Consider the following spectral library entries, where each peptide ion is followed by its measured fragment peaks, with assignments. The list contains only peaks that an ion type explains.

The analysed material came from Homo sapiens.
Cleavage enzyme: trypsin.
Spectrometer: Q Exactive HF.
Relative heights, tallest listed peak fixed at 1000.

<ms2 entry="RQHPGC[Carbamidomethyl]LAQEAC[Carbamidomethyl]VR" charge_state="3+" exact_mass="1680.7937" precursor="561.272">
<mz>102.0552 110.0715 133.0429 155.0825 175.1185 274.1838 285.1651 288.6537 315.1122 368.6691 394.2304 422.2255 425.2092 434.2158 505.2526 634.3007 736.3267 745.3291 762.3563 833.3836 946.4746</mz>
<y>64 121 232 60 274 59 77 212 234 774 324 1000 225 75 312 458 76 301 548 429 111</y>
<ion>"imm E" "imm H" "imm C(cam)" "internal-PG" "y1" "y2" "b2" "b5++" "internal-PGC[Carbamidomethyl]" "b6++" "a3" "b3" "b7++" "y3" "y4" "y5" "b6" "y6-NH3" "y6" "y7" "y8"</ion>
</ms2>
Conf.: 99%

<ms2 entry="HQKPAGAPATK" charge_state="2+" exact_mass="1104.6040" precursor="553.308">
<mz>110.0716 129.1024 130.0864 147.1126 240.1337 248.1153 248.1608 249.0991 266.1244 297.1582 394.2161 398.2389 416.2511 425.2512 544.3024 712.3988 840.4981 951.5270</mz>
<y>1000 583 121 132 297 106 296 678 974 222 93 98 695 139 123 944 513 80</y>
<ion>"imm H" "y1-H2O" "y1-NH3" "y1" "internal-APA" "b2-H2O" "y2" "b2-NH3" "b2" "internal-PAGA" "b3" "y4-H2O" "y4" "internal-QKPA" "y6" "y8" "y9" "y10-NH3"</ion>
</ms2>
Conf.: 99%